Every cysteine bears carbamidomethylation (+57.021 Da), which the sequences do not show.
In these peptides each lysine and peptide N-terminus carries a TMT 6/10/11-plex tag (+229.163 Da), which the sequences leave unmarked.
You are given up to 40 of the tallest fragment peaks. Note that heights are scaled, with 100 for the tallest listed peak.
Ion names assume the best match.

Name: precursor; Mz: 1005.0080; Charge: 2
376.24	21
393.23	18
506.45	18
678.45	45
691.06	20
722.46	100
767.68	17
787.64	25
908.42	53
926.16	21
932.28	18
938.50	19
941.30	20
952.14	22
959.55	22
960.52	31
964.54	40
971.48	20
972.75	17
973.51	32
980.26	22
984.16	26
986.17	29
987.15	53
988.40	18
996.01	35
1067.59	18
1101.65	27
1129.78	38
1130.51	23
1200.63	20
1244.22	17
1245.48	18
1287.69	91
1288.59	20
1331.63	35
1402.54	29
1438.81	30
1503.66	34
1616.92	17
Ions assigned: 376.24 y1 +K, 678.45 y5, 908.42 y7 +TE, 1200.63 y9 +EY, 1287.69 y10 +S, 1402.54 y11 +D, 1503.66 y12 +T, 1616.92 y13 +L, 393.23 b1 +Y, 506.45 b2 +L, 722.46 b4 +TD, 938.50 b6 +SE, 1101.65 b7 +Y, 1331.63 b9 +TE, 996.01 parent-18^2+, 1288.59 y10 isotope
Assignment: YLTDSEYTEGSTGK - 99%
Modifications: only the fixed ones; Molecular formula: C82[13C]8H139N17[15N]2O32; Backbone bonds with an ion: 9 of 13; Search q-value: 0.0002; Protein: Transient receptor potential cation channel subfamily V member 2 (TRPV2, Q9Y5S1); Precursor neutral mass: 2008.001 Da; Residues the ladder does not order: T8-E9, G10-G13

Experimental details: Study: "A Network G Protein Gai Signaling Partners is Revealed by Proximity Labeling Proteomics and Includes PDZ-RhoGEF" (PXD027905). The sample under study is from Homo sapiens. Digested with trypsin. The fragmentation method was CID, and the measurements were made on Orbitrap Fusion. Fragment m/z values are accurate only to about 0.5.